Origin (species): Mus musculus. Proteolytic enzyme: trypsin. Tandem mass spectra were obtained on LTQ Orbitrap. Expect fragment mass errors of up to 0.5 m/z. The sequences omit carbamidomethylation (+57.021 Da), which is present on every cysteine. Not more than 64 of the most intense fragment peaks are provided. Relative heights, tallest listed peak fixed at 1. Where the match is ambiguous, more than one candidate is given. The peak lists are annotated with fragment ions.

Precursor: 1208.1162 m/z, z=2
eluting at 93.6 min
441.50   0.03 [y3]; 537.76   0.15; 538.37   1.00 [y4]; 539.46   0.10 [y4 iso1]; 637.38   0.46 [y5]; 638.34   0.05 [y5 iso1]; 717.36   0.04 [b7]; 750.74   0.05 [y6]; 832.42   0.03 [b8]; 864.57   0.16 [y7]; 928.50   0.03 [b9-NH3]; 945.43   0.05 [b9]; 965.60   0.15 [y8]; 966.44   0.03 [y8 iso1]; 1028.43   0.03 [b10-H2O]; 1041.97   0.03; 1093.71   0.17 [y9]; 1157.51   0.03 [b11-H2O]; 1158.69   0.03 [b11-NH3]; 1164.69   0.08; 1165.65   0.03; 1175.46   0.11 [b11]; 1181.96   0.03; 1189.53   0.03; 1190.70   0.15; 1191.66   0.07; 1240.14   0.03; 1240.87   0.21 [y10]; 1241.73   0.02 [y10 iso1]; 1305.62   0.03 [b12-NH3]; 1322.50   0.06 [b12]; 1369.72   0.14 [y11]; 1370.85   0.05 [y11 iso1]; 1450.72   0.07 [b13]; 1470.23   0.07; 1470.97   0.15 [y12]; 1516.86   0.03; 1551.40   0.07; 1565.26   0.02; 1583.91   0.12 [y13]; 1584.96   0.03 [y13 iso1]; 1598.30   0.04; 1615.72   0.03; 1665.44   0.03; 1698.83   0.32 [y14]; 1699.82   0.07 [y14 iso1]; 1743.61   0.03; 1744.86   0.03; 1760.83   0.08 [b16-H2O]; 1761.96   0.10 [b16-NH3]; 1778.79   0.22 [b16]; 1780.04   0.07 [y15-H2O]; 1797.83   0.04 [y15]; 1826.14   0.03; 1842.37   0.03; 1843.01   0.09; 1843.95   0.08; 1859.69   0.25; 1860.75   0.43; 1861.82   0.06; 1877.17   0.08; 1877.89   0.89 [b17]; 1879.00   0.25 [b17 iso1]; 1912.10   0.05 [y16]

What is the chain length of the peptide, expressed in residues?
It contains 21 residues.

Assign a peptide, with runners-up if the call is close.
FDGALNVDLTEFQTNLVPYPR[Label:13C(6)]
Assignment confidence: very strong

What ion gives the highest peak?
Identity of m/z 538.37: y4 - the last 4 residues (PYPR), charge 1+.

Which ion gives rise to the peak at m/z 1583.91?
At m/z 1583.91: y13, corresponding to the last 13 residues (LTEFQTNLVPYPR), charge 1+.